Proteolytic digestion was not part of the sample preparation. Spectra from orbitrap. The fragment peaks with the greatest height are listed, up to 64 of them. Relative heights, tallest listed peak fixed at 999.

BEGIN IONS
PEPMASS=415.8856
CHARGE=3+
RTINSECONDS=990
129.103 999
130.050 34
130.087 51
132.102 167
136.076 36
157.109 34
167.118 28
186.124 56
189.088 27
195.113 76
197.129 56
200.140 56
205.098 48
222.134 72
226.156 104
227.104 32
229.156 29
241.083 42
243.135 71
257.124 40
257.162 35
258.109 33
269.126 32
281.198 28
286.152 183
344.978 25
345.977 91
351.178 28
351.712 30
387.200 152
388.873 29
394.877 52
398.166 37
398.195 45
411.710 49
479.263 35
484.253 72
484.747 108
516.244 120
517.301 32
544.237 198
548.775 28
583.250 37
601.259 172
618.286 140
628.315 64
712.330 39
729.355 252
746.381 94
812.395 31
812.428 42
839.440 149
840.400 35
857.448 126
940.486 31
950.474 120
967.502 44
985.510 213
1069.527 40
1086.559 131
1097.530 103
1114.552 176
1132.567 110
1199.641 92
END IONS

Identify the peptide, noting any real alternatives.
REEEGKKQEL
Confidence: 99%

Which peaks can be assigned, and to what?
y1 132.102 | internal-GK 186.124 | y2-H2O 243.135 | internal-KQ 257.162 | internal-QE 258.109 | b2-NH3 269.126 | b2 286.152 | y6^2 351.712 | a3 387.200 | b3-NH3 398.166 | b8-H2O^2 484.253 | b8-NH3^2 484.747 | a4 516.244 | y4 517.301 | b4 544.237 | b9-H2O^2 548.775 | b5-H2O 583.250 | b5 601.259 | b6-NH3 712.330 | b6 729.355 | b7-H2O 839.440 | b7 857.448 | b8-H2O 967.502 | b8 985.510 | a9 1086.559 | b9-NH3 1097.530 | b9 1114.552

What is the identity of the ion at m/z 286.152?
The peak at m/z 286.152 comes from b2, that is, the first 2 residues (RE), charge 1+.

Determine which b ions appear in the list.
b2, b4, b5, b6, b7, b8 and b9.

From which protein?
Protein PALS1 (PALS1, Q8N3R9), residues 70 to 79.